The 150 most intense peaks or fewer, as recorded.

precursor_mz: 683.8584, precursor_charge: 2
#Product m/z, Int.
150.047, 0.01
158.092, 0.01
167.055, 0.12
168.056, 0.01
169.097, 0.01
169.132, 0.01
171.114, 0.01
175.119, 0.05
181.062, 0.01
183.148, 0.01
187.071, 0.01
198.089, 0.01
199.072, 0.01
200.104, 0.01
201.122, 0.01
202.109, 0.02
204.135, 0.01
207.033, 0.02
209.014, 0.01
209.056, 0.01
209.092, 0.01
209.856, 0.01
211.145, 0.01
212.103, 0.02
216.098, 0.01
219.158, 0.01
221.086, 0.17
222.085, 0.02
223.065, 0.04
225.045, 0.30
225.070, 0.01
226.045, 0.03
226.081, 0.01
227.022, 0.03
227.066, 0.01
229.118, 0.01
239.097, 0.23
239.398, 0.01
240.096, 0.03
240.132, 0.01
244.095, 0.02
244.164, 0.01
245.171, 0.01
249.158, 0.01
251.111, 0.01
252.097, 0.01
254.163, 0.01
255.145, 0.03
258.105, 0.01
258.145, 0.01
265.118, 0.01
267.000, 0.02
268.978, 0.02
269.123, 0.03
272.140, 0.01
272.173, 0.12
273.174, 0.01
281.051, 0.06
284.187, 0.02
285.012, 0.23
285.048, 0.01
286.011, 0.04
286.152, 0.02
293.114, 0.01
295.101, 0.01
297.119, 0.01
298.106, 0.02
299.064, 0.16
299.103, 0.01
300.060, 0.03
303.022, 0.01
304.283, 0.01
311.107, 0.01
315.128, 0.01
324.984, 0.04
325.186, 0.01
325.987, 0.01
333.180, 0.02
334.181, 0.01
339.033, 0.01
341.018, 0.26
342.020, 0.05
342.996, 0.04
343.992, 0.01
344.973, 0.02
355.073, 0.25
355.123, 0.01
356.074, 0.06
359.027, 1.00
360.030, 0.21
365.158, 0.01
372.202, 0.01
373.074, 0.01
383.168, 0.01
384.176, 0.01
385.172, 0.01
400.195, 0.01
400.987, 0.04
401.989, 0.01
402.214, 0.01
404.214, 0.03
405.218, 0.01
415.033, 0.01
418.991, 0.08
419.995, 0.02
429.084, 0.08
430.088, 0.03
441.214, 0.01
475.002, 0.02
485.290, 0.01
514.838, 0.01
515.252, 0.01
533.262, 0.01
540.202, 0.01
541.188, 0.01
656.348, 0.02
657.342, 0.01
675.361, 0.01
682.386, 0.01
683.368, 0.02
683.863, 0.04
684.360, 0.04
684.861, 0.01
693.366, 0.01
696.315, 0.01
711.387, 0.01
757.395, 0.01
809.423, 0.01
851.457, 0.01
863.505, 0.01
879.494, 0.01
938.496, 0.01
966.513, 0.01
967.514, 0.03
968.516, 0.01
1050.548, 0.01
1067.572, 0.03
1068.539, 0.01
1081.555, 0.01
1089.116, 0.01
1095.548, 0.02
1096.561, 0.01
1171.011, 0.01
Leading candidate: ERNPLTPASEPR
ID confidence: very likely, 90%
Modified residues: none; Error: +1.6 ppm; Matched intensity: 11%; Backbone bonds with an ion: 7 of 11; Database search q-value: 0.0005; Measured neutral mass: 1365.702 Da; Order not shown by the fragments: E1-R2, P4-L5, P7-S9
Assigned peaks:
  158.092 y1-NH3
  175.119 y1
  254.163 y2-H2O
  255.145 y2-NH3
  269.123 b2-NH3
  272.173 y2
  273.174 y2 isotope
  286.152 b2
  372.202 a3
  383.168 b3-NH3
  400.195 b3
  656.348 y6
  683.863 precursor 2+
  684.360 precursor 2+ isotope
  684.861 precursor 2+ 2nd isotope
  693.366 b6-H2O
  711.387 b6
  757.395 y7
  966.513 b9
  967.514 y9
  968.516 y9 isotope
  1081.555 y10
  1095.548 b10
  1096.561 b10 isotope

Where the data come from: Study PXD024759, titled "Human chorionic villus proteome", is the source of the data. organism=Homo sapiens. Sample details: material: chorionic villus. Protease for the digest: trypsin. Acquisition was done on Q Exactive.